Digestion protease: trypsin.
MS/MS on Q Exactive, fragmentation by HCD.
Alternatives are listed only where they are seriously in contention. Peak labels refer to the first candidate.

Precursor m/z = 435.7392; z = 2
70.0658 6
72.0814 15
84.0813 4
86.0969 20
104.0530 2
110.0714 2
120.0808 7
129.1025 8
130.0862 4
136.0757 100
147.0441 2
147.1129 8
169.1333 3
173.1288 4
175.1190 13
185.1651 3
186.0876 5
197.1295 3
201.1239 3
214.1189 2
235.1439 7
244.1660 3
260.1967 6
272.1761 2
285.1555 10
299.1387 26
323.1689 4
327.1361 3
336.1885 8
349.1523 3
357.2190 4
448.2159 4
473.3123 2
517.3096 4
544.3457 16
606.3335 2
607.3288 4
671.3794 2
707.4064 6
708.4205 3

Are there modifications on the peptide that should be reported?
No, none.

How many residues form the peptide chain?
The peptide is 7 residues long.

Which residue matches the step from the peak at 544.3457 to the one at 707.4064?
Here the gap is 163.0607, a match for tyrosine (Y) with its residue mass of 163.0633.

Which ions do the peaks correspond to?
{"y1": 147.11, "y2": 260.20, "y4": 473.31, "y5": 544.35, "y6": 707.41, "b2": 327.14, "y1-H2O": 129.10, "y1-NH3": 130.09, "a2": 299.14, "int. AN": 186.09, "int. NV": 214.12, "int. ANV": 285.16, "int. YAN": 349.15, "int. YANV": 448.22, "immonium V": 72.08, "immonium K-NH3": 84.08, "immonium L/I": 86.10, "immonium Y": 136.08}

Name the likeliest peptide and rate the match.
YYANVIK (secure)